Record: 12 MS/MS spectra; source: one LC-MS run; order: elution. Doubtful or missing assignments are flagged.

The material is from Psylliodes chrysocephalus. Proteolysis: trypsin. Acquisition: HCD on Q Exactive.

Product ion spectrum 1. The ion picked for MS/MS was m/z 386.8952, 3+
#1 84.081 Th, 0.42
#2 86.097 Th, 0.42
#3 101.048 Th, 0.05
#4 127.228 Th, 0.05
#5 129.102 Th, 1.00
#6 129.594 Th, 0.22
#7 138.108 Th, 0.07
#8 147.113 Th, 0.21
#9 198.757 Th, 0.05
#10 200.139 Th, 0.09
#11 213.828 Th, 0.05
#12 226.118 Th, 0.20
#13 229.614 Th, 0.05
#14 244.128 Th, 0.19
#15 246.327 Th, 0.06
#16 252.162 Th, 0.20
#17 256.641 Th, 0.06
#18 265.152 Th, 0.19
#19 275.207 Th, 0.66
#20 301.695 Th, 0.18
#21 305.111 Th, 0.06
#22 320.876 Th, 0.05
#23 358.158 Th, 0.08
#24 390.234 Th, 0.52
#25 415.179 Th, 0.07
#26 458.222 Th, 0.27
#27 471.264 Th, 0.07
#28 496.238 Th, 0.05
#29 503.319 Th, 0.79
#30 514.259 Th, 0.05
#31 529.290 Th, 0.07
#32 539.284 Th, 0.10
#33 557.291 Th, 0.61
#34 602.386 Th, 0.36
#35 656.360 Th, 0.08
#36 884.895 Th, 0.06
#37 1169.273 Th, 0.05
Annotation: 147.11 (y(1)); 275.21 (y(2)); 138.11 (y(2)(2+)); 390.23 (y(3)); 503.32 (y(4)); 252.16 (y(4)(2+)); 602.39 (y(5)); 301.70 (y(5)(2+)); 200.14 (b(2)); 458.22 (b(4)); 229.61 (b(4)(2+)); 557.29 (b(5)); 656.36 (b(6)); 129.10 (y(1)-H2O); 129.59 (y(2)-NH3(2+)); 471.26 (y(8)-H2O(2+)); 539.28 (b(5)-H2O); 244.13 (internal DK); 358.16 (internal EEV); 84.08 (imm(K-NH3)); 86.10 (imm(L/I))
Candidates:
  AKEEVVIDKK (0.99)

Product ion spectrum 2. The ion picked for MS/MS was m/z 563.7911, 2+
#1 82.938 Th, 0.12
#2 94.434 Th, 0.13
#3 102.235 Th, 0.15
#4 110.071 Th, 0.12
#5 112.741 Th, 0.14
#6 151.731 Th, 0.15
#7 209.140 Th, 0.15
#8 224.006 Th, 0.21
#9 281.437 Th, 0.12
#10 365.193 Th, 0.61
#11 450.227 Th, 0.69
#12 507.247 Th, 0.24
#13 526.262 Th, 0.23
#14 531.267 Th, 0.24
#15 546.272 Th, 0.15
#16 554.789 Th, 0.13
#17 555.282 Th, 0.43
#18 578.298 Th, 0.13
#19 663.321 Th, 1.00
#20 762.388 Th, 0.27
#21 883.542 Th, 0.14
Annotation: 526.26 (y(4)); 663.32 (y(5)); 762.39 (y(6)); 450.23 (y(7)(2+)); 507.25 (y(8)(2+)); 365.19 (b(3)); 554.79 (precursor-H2O(2+)); 555.28 (precursor-NH3(2+)); 110.07 (imm(H))
Candidates:
  LNHVHTSYR (0.95)

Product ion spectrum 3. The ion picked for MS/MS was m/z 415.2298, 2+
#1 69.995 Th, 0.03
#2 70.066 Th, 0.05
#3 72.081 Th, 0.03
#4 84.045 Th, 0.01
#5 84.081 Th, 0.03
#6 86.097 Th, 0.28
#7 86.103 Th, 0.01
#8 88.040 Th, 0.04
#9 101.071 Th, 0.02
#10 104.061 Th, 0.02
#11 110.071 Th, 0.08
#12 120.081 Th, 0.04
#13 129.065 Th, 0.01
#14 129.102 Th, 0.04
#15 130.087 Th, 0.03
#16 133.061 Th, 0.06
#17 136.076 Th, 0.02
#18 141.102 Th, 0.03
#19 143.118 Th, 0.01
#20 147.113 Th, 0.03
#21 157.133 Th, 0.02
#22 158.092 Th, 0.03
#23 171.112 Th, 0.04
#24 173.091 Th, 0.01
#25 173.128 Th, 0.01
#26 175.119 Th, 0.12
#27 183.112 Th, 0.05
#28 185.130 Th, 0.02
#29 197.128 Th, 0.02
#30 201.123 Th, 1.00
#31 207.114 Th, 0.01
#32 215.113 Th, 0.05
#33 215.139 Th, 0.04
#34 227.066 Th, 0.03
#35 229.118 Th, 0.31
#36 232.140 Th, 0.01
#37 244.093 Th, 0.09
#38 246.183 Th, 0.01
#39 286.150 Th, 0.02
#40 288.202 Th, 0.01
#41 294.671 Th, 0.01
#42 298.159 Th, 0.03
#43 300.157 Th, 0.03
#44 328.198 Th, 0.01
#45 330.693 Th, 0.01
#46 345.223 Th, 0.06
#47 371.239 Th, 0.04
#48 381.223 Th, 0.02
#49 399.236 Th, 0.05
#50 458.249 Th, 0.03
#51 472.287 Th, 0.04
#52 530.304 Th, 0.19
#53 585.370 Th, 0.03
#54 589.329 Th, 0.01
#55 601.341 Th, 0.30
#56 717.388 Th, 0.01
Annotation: 175.12 (y(1)); 288.20 (y(2)); 345.22 (y(3)); 530.30 (y(5)); 601.34 (y(6)); 229.12 (b(2)); 300.16 (b(3)); 158.09 (y(1)-NH3); 328.20 (y(3)-NH3); 88.04 (a(1)); 201.12 (a(2)); 129.07 (internal AG); 143.12 (internal GI-CO); 157.13 (internal LA-CO); 171.11 (internal GI); 185.13 (internal LA); 84.05 (imm(Q-NH3)); 86.10 (imm(L/I)); 101.07 (imm(Q))
Candidates:
  DLAGQGIR (0.65)

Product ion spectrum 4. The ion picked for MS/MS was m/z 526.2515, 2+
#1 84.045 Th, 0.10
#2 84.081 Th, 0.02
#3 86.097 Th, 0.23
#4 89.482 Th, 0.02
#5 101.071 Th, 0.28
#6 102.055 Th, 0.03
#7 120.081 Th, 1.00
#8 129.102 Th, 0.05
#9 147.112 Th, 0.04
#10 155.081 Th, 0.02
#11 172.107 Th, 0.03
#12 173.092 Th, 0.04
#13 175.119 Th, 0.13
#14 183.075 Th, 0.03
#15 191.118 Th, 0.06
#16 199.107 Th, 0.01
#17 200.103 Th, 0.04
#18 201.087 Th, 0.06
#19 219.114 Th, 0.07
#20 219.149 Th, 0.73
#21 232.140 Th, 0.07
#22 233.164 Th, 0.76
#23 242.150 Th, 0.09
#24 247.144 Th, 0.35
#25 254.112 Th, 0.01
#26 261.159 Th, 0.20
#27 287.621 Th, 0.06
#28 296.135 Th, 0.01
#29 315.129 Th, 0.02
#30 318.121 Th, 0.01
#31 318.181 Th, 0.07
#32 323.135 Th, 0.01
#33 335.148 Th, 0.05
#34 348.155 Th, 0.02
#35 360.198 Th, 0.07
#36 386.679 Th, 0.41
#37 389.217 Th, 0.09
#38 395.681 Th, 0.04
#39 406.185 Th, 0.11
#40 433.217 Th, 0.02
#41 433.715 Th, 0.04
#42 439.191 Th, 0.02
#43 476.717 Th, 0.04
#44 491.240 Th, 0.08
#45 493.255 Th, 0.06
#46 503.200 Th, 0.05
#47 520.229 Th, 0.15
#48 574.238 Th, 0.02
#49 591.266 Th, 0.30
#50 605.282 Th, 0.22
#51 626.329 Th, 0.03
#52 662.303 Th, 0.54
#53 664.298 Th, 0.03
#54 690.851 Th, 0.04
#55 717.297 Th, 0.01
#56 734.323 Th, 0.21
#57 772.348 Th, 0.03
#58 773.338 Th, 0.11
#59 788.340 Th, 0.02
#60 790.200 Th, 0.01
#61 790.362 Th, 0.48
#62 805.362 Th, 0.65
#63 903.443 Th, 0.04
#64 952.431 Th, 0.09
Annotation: 175.12 (y(1)); 232.14 (y(2)); 360.20 (y(3)); 491.24 (y(4)); 605.28 (y(5)); 734.32 (y(6)); 805.36 (y(7)); 952.43 (y(8)); 476.72 (y(8)(2+)); 247.14 (b(2)); 318.18 (b(3)); 717.30 (y(6)-NH3); 788.34 (y(7)-NH3); 219.15 (a(2)); 173.09 (internal AE-CO); 183.08 (internal AE-H2O); 191.12 (internal FA-CO); 201.09 (internal AE); 219.11 (internal FA); 315.13 (internal AEN); 348.16 (internal FAE); 84.05 (imm(E-H2O)); 101.07 (imm(Q)); 102.06 (imm(E)); 120.08 (imm(F))
Candidates:
  VFAENMQGR (0.99)
Probably co-isolated: FLQAANAC[Carbamidomethyl]R, 2+, precursor 525.76. Ions: 261.16 (b(2)); 335.15 (y(2)); 389.22 (b(3)); 406.19 (y(3)); 520.23 (y(4)); 591.27 (y(5)); 662.30 (y(6)); 790.36 (y(7)); 903.44 (y(8))

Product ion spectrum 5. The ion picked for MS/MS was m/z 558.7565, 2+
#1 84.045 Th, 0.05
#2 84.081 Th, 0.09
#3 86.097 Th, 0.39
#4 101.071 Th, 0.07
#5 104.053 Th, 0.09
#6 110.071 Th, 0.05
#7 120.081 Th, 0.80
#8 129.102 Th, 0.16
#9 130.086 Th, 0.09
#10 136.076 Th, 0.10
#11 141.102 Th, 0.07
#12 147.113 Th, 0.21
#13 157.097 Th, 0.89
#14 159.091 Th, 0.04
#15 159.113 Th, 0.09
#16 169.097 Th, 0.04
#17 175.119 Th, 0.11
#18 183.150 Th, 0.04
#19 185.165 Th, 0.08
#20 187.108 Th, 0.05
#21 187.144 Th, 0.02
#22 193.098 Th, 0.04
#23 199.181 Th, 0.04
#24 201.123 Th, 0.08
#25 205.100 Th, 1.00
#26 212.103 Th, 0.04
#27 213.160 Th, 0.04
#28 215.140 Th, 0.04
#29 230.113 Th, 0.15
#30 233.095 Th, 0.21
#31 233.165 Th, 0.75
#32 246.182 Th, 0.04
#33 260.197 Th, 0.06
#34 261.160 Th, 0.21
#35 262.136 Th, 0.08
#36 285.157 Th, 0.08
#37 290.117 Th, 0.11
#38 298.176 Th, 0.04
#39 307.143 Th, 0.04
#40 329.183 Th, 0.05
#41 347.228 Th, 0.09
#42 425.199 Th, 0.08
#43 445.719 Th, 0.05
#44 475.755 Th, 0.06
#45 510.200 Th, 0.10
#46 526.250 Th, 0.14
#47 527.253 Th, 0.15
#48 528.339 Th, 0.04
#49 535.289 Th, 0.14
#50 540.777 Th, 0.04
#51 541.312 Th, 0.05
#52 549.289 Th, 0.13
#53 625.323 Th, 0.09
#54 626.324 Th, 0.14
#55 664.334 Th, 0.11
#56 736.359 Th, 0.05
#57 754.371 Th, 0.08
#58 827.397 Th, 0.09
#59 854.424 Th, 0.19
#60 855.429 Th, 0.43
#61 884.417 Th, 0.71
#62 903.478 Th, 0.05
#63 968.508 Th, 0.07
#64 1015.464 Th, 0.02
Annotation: none
Candidates: unknown

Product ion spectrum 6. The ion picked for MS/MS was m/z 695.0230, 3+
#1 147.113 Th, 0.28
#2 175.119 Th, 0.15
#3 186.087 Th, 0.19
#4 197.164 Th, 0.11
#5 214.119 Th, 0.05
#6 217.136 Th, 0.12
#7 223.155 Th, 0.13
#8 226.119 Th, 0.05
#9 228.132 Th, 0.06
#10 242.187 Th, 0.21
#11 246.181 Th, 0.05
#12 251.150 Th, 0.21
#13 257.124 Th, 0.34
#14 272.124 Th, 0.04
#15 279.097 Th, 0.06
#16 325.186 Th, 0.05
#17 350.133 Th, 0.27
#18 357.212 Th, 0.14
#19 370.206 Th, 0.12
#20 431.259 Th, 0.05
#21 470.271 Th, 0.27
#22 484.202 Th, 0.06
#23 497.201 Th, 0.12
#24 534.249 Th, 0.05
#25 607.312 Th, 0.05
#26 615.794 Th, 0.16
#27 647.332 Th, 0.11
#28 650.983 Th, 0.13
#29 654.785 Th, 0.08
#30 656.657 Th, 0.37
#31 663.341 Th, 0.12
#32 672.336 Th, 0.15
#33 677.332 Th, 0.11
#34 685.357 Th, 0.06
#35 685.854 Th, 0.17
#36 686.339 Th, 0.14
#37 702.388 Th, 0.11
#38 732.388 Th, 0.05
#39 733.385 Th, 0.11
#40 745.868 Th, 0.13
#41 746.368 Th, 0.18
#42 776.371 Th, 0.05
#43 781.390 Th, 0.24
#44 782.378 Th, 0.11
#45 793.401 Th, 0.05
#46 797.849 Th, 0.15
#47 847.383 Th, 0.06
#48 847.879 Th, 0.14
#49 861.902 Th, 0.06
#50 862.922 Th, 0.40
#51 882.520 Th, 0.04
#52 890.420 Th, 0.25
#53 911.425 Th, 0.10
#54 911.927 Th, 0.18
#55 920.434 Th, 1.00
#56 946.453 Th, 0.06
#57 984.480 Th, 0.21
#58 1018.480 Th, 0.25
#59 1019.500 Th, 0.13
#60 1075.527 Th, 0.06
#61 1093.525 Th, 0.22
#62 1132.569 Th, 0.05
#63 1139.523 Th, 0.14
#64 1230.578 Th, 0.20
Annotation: none
Candidates: no confident match

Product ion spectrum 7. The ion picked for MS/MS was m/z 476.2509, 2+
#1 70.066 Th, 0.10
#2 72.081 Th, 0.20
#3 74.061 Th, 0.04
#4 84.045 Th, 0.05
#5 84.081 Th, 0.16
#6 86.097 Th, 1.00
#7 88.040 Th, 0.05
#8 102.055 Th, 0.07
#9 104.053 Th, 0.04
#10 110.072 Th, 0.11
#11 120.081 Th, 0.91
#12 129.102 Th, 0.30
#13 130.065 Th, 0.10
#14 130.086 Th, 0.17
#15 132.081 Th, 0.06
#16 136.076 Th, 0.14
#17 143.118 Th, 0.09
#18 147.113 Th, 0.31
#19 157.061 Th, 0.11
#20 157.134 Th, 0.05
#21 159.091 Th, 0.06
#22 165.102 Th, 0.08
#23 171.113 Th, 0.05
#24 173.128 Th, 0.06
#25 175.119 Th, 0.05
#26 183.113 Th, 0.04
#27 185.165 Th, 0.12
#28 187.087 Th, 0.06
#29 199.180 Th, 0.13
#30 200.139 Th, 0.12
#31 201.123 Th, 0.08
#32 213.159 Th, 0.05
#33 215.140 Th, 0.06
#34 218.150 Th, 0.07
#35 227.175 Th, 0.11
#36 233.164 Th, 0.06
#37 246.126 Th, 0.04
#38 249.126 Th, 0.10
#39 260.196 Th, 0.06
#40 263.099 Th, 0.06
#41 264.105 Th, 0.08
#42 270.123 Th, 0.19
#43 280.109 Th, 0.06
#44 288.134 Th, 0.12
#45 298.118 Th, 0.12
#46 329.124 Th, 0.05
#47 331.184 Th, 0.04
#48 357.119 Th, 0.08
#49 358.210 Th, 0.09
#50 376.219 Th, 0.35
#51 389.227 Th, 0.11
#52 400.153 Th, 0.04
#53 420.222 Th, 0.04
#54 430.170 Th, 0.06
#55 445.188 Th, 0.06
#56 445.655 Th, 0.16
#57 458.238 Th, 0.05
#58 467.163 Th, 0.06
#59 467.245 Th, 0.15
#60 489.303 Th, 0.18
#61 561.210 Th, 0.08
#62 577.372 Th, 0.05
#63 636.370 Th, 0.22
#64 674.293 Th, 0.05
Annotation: 147.11 (y(1)); 218.15 (y(2)); 376.22 (y(4)); 489.30 (y(5)); 636.37 (y(6)); 129.10 (y(1)-H2O); 130.09 (y(1)-NH3); 200.14 (y(2)-H2O); 201.12 (y(2)-NH3); 358.21 (y(4)-H2O); 298.12 (b(2)-H2O); 445.19 (b(3)-H2O); 102.06 (a(1)); 288.13 (a(2)); 467.25 (precursor-H2O(2+)); 143.12 (internal LG-CO); 171.11 (internal LG); 74.06 (imm(T)); 84.05 (imm(E-H2O)); 84.08 (imm(K-NH3)); 86.10 (imm(L/I)); 120.08 (imm(F)); 159.09 (imm(W))
Candidates:
  EWFLGTAK (0.90)

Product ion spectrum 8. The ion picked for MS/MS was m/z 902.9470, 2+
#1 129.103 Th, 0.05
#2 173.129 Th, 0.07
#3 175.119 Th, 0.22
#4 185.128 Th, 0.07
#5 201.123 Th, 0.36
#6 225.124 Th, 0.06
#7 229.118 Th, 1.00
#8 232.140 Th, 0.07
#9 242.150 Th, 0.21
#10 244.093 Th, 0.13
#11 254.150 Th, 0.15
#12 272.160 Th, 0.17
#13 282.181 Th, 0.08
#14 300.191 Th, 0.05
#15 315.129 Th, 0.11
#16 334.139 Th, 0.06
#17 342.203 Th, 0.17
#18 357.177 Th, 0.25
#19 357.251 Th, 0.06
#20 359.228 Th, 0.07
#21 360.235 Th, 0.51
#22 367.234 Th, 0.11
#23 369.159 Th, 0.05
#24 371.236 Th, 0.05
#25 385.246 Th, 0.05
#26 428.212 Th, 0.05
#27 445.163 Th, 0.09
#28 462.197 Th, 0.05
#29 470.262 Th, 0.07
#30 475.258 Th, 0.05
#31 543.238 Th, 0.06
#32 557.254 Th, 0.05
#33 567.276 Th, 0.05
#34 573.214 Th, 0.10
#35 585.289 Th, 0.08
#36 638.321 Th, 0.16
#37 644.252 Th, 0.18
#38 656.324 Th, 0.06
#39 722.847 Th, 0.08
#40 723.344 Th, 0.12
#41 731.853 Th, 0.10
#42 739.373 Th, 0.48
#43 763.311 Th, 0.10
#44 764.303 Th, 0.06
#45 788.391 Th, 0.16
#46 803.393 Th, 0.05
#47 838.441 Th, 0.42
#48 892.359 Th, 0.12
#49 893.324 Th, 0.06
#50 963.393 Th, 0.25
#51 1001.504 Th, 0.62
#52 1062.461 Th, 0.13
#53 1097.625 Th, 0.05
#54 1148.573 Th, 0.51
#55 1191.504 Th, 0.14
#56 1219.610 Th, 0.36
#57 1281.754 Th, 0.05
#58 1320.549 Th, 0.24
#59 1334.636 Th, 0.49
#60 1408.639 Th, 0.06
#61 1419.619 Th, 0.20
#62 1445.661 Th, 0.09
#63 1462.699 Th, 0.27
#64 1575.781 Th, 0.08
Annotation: none
Candidates: none found

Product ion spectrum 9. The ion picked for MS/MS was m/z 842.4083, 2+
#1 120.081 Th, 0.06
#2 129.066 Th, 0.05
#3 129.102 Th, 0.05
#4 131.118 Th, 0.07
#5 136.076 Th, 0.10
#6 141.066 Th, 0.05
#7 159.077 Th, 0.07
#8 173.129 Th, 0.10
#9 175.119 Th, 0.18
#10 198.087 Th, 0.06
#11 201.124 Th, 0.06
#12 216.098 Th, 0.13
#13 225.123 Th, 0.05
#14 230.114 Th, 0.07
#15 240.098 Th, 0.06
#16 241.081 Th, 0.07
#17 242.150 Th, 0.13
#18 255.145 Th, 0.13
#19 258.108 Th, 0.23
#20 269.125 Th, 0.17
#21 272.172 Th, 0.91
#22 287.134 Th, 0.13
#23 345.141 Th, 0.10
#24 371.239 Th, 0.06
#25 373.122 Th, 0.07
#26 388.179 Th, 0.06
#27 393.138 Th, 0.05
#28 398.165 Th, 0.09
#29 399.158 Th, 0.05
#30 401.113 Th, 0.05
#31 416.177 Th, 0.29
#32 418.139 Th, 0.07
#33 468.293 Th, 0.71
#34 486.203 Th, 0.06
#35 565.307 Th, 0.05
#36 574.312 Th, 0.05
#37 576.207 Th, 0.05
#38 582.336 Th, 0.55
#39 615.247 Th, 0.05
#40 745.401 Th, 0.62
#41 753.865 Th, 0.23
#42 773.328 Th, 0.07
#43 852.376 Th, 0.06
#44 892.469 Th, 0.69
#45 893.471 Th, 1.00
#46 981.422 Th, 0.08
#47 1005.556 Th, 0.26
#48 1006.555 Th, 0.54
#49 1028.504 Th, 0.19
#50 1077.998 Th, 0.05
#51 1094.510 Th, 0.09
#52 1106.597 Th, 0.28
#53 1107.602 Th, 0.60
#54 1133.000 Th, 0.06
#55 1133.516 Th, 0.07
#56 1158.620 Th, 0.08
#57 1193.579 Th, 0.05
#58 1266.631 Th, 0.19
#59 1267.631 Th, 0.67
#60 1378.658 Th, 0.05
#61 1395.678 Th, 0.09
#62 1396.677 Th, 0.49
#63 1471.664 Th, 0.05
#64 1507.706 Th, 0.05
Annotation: none
Candidates: no reliable match

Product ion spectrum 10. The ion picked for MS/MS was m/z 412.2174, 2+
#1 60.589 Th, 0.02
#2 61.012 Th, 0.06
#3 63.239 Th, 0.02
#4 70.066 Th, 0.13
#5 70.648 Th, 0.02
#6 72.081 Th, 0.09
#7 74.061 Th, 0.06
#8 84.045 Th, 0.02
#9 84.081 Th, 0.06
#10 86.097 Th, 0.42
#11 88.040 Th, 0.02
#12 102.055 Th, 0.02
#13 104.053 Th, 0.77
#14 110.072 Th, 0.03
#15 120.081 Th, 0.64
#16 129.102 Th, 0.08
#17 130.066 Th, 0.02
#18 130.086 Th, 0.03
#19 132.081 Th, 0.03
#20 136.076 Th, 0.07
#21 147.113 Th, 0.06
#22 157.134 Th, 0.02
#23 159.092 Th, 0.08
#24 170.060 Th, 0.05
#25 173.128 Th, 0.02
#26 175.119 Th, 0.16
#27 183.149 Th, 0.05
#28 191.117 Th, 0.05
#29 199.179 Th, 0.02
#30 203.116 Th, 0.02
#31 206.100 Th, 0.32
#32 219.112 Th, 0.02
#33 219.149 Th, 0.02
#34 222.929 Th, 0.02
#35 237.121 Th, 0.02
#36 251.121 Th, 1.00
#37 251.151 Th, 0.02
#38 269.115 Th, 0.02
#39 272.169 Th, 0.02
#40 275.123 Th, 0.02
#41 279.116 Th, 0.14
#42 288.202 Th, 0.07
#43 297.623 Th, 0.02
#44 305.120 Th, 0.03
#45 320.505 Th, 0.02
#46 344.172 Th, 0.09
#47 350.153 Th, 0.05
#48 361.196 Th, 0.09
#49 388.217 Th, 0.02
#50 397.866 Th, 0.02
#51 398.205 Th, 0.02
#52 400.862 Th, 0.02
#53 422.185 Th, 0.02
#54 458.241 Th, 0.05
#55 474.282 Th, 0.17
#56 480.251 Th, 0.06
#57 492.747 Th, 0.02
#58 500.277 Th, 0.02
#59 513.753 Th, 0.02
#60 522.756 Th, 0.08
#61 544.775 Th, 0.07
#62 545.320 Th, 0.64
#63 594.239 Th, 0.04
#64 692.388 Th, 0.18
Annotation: 175.12 (y(1)); 474.28 (y(4)); 545.32 (y(5)); 692.39 (y(6)); 279.12 (b(2)); 350.15 (b(3)); 251.12 (a(2)); 191.12 (internal FA-CO); 219.11 (internal FA); 84.08 (imm(K-NH3)); 104.05 (imm(M)); 120.08 (imm(F))
Candidates:
  MFAGNKR (0.25)

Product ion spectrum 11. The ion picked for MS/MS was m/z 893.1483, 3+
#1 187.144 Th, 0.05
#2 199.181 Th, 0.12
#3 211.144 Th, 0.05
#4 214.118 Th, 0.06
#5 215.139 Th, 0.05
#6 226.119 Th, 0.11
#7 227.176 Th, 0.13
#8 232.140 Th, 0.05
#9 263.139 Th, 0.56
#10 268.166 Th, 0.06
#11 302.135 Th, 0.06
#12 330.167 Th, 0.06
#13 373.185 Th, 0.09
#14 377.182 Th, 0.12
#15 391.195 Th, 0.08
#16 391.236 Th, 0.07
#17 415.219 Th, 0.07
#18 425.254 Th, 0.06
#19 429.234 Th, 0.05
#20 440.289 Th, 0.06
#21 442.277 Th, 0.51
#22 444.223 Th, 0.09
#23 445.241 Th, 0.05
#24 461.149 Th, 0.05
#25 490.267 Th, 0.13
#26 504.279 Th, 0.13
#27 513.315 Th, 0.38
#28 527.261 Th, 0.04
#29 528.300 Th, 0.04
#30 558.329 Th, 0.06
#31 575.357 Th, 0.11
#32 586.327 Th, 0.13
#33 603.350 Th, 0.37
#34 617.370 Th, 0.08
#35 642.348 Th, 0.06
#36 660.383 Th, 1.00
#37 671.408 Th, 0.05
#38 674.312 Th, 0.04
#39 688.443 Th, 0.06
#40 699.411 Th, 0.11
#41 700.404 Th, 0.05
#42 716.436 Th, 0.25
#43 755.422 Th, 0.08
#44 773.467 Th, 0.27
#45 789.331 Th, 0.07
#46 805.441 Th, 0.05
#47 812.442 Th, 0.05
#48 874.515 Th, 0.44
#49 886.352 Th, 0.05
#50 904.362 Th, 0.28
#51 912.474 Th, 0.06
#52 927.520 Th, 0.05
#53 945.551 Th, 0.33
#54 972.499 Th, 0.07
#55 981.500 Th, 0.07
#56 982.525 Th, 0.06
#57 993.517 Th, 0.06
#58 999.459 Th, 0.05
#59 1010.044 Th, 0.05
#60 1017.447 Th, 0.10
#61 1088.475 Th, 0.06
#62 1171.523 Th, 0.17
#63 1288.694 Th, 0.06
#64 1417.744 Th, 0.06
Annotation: 232.14 (y(2)); 442.28 (y(4)); 513.32 (y(5)); 660.38 (y(6)); 773.47 (y(7)); 874.52 (y(8)); 945.55 (y(9)); 1288.69 (y(12)); 1417.74 (y(13)); 981.50 (y(18)(2+)); 227.18 (b(2)); 440.29 (b(4)); 603.35 (b(5)); 716.44 (b(6)); 425.25 (y(4)-NH3); 972.50 (y(18)-H2O(2+)); 586.33 (b(5)-NH3); 699.41 (b(6)-NH3); 199.18 (a(2)); 575.36 (a(5)); 688.44 (a(6)); 187.14 (internal TI-CO); 211.14 (internal IP); 214.12 (internal VN); 215.14 (internal TI); 226.12 (internal PQ); 268.17 (internal PIG); 302.14 (internal ATE); 373.19 (internal PQF); 377.18 (internal VNY); 391.20 (internal NYI); 444.22 (internal PQFA); 461.15 (internal TEDD); 490.27 (internal IVNY); 674.31 (internal PQFATE)
Candidates:
  LIVNYIPQFATEDDLATIFAPIGR (0.99)

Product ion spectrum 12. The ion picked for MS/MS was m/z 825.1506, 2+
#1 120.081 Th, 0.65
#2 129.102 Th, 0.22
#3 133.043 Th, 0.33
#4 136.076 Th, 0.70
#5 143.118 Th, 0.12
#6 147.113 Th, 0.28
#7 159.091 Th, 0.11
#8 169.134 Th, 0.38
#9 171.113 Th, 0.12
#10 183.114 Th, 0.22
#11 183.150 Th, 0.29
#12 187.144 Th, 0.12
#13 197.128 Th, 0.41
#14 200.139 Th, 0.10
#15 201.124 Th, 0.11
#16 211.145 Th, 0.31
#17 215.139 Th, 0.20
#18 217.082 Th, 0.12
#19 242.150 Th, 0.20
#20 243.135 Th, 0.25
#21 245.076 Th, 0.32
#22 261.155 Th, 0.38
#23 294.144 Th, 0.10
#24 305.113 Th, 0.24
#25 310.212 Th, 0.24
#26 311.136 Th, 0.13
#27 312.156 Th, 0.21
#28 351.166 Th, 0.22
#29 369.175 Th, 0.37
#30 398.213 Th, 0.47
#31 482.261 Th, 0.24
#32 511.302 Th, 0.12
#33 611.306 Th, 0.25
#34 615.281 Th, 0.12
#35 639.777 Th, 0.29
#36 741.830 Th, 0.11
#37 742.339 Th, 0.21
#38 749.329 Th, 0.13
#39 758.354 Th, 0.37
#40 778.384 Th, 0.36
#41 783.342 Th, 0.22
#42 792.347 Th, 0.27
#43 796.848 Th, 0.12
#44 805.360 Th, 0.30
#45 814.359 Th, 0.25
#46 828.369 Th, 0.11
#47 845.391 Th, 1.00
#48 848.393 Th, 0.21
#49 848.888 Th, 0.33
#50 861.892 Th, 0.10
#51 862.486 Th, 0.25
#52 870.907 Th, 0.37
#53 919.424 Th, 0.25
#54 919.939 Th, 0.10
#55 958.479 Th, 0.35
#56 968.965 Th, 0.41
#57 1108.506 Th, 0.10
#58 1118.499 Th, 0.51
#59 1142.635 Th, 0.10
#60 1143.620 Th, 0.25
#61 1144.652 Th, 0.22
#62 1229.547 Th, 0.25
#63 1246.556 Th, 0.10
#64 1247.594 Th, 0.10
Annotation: none
Candidates: no confident match